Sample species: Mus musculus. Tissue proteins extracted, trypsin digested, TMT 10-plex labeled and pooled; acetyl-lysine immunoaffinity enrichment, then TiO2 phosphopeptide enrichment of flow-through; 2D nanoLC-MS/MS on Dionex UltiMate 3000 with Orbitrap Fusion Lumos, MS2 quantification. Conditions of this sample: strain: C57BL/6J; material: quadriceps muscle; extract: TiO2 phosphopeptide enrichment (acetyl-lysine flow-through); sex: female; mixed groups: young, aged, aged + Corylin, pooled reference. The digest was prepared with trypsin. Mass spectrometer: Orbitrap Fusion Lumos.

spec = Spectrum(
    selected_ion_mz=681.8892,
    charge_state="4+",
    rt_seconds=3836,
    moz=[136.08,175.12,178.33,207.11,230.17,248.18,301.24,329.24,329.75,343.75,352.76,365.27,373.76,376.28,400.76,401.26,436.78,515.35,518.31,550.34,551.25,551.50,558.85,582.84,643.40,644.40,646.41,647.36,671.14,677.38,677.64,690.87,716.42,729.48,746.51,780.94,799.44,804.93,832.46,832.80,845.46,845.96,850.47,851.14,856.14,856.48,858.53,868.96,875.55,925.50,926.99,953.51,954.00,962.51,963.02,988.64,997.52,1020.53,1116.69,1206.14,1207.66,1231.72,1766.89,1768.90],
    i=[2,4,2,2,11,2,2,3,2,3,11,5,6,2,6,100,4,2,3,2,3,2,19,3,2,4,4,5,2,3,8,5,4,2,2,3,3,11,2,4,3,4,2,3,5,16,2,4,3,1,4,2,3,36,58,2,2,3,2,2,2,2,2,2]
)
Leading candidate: [+229.1629]-VK[+229.1629]N[+0.9840]AYEESLDQLETLK[+229.1629]R
Certainty: very strong, 99%
Calculated monoisotopic mass: 2723.5314 Da
Backbone bonds with an ion: 14 of 16
From protein: Myosin-4 (Myh4, Q5SX39)
Location: 1488-1504
Protein's organism: Mus musculus
Precursor neutral mass: 2723.528 Da
Residues whose order the peaks leave open: T14-K16
Assigned peaks: {"136.08": "imm Y", "175.12": "y1", "230.17": "cleaved tag", "301.24": "a1", "329.24": "b1", "343.75": "b2++", "373.76": "y4++", "401.26": "b3++", "436.78": "b4++", "515.35": "y2-NH3", "518.31": "b5++", "550.34": "y7-NH3++", "558.85": "y7++", "582.84": "b6++", "647.36": "b7++", "677.38": "prec-H2O++++", "677.64": "prec-NH3++++", "690.87": "b8++", "716.42": "y10++", "729.48": "y4-NH3", "746.51": "y4", "780.94": "y11++", "799.44": "y16+++", "804.93": "b10++", "845.46": "y12++", "845.96": "y12++ isotope", "858.53": "y5-NH3", "868.96": "b11++", "875.55": "y5", "925.50": "b12++", "926.99": "y13++", "953.51": "y14-H2O++", "954.00": "y14-NH3++", "962.51": "y14++", "963.02": "y14++ isotope", "988.64": "y6", "1116.69": "y7", "1231.72": "y8"}